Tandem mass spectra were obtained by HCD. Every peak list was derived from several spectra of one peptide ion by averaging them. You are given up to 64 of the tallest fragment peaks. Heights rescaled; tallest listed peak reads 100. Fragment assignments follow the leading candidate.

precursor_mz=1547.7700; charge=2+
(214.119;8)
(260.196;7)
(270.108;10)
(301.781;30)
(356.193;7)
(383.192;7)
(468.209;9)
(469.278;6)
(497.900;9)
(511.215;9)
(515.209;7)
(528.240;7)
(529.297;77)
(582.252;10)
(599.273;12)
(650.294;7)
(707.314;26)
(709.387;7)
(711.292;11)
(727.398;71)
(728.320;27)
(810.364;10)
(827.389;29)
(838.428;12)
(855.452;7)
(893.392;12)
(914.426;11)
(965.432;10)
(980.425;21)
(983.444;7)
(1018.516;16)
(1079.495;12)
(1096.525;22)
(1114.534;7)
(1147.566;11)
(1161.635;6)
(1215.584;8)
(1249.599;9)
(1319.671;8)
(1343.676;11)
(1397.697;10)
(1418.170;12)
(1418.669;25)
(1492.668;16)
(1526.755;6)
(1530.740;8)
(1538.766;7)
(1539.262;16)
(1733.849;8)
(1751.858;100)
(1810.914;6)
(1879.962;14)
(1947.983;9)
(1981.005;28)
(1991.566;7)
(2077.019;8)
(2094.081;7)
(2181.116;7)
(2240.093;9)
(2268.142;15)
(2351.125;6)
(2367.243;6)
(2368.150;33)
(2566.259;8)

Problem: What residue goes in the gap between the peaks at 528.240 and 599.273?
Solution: That is a gap of 71.033, so it matches alanine (A) (residue mass 71.037).

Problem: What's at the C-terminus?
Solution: K, lysine.

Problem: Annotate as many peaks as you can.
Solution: b2 at 214.119; y2 at 260.196; internal-PGD at 270.108; internal-PGDI at 383.192; internal-PTPGD at 468.209; b6-NH3 at 511.215; b6 at 528.240; y5 at 529.297; b7-NH3 at 582.252; b7 at 599.273; y7-H2O at 709.387; b8-NH3 at 711.292; y7 at 727.398; b8 at 728.320; b9-NH3 at 810.364; b9 at 827.389; y8-NH3 at 838.428; y8 at 855.452; b10 at 914.426; b11-H2O at 983.444; y9 at 1018.516; b12-H2O at 1096.525; b12 at 1114.534; y10 at 1147.566; b13 at 1215.584; y25^2 at 1319.671; b14 at 1343.676; y12 at 1397.697; b28^2 at 1418.170; b28^2 13C at 1418.669; y13 at 1526.755; parent-H2O^2 at 1538.766; parent-NH3^2 at 1539.262; y16-H2O at 1733.849; y16 at 1751.858; b19 at 1810.914; y17 at 1879.962; b20 at 1947.983; y18 at 1981.005; b21 at 2077.019; y19 at 2094.081; y20 at 2181.116; b22 at 2240.093; y21 at 2268.142; b23-NH3 at 2351.125; y22 at 2367.243; b23 at 2368.150; b25 at 2566.259

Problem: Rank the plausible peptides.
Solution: NVAGDAAEVSSITKPGAEIHEYQPTPGDIK - 0.99

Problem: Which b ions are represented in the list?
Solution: b2, b6, b7, b8, b9, b10, b12, b13, b14, b19, b20, b21, b22, b23, b25 and b28.